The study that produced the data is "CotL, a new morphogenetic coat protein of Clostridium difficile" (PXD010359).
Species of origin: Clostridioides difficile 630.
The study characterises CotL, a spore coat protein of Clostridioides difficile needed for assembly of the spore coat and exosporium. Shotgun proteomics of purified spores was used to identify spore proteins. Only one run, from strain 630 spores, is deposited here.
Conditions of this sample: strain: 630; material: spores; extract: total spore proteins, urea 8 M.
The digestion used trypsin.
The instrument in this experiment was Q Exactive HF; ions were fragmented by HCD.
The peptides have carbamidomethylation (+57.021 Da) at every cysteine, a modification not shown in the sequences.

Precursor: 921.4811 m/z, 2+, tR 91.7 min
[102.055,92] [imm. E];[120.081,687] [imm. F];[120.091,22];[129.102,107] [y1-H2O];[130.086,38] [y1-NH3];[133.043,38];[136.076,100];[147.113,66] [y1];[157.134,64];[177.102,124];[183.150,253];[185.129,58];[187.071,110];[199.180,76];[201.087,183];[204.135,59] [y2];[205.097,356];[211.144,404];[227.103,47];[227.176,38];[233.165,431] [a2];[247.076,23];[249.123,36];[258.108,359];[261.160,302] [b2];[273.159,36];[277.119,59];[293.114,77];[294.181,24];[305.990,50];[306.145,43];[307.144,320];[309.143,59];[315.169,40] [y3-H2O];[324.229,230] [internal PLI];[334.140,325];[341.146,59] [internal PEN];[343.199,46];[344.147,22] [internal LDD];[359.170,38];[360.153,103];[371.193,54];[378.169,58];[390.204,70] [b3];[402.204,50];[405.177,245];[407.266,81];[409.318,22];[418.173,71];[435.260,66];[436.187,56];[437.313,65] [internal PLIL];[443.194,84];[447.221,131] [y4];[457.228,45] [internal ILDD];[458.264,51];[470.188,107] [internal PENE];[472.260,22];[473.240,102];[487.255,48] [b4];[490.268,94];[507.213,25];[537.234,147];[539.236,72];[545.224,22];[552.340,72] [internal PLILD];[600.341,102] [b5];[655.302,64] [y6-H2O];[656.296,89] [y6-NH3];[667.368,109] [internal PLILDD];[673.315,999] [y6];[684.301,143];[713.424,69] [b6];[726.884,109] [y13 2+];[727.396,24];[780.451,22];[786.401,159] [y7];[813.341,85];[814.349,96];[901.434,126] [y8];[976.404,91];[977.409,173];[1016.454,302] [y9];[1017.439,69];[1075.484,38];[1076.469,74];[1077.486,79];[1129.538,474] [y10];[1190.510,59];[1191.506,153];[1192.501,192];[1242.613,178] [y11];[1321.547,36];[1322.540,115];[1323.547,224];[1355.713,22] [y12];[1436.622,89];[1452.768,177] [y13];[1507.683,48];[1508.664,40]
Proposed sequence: LFEPLILDDIPENEGK
Confidence: 0.50
Alternatives: LFEPLILDDLPENEGK, 0.50
Leucine and isoleucine cannot be told apart here.
Precursor neutral mass: 1840.948 Da
Further peaks fit a co-eluting peptide: FGEALMDVYEFTECK (2+, m/z 919.90): 205.097 b2, 307.144 y2, 334.140 b3, 405.177 b4, 436.187 y3, 537.234 y4, 684.301 y5, 813.341 y6, 976.404 y7, 1075.484 y8, 1190.510 y9, 1321.547 y10